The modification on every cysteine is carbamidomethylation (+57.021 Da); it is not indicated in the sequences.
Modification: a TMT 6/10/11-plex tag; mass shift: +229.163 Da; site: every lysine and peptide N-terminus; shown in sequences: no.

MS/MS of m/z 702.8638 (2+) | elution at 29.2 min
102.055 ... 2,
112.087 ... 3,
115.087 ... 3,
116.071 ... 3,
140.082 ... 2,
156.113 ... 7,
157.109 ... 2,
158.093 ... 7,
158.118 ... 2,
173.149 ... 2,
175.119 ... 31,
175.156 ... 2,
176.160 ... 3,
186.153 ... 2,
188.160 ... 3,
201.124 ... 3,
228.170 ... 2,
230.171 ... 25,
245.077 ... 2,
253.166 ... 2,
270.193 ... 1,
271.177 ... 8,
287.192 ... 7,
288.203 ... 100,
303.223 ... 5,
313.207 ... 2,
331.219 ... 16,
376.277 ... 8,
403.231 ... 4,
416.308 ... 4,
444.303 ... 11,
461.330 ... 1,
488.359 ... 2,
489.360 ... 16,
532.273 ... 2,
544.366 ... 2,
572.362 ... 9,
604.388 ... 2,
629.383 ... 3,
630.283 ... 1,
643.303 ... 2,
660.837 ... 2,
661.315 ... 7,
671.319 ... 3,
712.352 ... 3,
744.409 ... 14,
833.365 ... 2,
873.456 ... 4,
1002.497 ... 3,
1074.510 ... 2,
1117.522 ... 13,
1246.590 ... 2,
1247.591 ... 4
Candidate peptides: {"TIQGDEEDLR": "99%"}
Elemental formula: C55[13C]4H98N15[15N]O23
Monoisotopic mass: 1403.7095 Da
Error: +2.5 ppm
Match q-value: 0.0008
Source protein: Alpha-soluble NSF attachment protein (Napa, Q9DB05)
Location: 286-295
Observed mass: 1403.713 Da
Stretches of unproven order: none
Peak assignments: 288.203 (y(2)), 175.119 (y(1)), 230.171 (intact tag), 331.219 (b(1)), 744.409 (b(5)), 1117.522 (b(8)), 444.303 (b(2)), 572.362 (b(3)), 271.177 (y(2)-17), 158.093 (y(1)-17), 661.315 (y(5)), 303.223 (a(1)), 403.231 (y(3)), 416.308 (a(2)), 873.456 (b(6)), 1002.497 (b(7)), 112.087 (imm(R-17)), 629.383 (b(4)), 102.055 (imm(E)), 157.109 (y(1)-18), 532.273 (y(4)), 245.077 (internal DE), 1074.510 (y(9)), 643.303 (y(5)-18), 544.366 (a(3)), 833.365 (y(7)), 270.193 (y(2)-18)

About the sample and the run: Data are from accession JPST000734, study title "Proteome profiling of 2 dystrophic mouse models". Sampled organism(s): Mus musculus. Recorded for this sample: strain: C57BL/6 background; material: tibialis anterior muscle; health: mixed: healthy and Duchenne muscular dystrophy models; time: 80 weeks of age; multiplexed genotypes: wild type, mdx, mdx52 (3 mice each); fraction: IEF fraction 02. Digestion of the proteins employed trypsin. Spectra were acquired by HCD fragmentation; the instrument was Q Exactive.